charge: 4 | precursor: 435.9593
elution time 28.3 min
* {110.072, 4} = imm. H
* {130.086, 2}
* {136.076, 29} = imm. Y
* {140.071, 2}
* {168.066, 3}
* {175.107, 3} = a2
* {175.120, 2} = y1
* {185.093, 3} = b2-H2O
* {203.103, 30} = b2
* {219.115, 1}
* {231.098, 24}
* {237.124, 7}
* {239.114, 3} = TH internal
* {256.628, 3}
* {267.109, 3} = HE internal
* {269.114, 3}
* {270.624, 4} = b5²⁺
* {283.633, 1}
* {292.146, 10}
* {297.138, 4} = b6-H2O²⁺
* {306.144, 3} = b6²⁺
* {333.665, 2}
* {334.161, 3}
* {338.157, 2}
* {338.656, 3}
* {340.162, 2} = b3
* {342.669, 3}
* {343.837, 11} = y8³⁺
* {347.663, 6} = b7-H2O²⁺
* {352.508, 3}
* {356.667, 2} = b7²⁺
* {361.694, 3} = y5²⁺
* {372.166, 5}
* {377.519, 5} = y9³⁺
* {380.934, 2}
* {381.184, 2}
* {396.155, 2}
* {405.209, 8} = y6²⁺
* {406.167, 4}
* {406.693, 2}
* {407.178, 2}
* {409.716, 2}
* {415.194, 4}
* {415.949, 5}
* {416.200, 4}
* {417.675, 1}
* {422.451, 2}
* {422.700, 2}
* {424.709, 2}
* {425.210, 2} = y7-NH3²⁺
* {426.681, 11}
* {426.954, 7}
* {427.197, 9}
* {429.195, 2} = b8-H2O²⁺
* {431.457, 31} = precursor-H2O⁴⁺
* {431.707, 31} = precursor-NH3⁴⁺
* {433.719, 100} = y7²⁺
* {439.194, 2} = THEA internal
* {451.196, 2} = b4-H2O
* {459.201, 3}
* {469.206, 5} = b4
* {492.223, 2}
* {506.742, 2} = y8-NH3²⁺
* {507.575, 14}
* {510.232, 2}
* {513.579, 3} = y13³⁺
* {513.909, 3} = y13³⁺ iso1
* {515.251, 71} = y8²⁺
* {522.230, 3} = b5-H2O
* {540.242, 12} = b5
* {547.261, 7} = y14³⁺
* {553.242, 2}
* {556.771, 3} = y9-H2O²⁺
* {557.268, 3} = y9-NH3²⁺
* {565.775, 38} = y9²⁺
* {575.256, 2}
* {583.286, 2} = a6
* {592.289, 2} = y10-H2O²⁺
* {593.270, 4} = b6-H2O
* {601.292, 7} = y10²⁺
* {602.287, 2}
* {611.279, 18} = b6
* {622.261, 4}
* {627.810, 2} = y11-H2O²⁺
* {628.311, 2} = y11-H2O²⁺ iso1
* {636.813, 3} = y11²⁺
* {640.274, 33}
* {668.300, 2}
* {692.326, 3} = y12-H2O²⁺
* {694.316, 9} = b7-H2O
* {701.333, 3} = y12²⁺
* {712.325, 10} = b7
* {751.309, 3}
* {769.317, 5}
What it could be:
1. TTHEAATYGSMRPYR - high
Modifications: none | Formula: C74H113N23O24S | Monoisotopic mass: 1739.8050 Da | Mass error: +1.8 ppm | Intensity explained: 70% | Backbone bonds with an ion: 11 of 14 | Protein: BTB/POZ domain-containing protein KCTD3 (KCTD3, Q9Y597) | Protein's organism: Homo sapiens | Precursor neutral mass: 1739.808 Da

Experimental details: Sample from Homo sapiens. The experiment used HCD for fragmentation.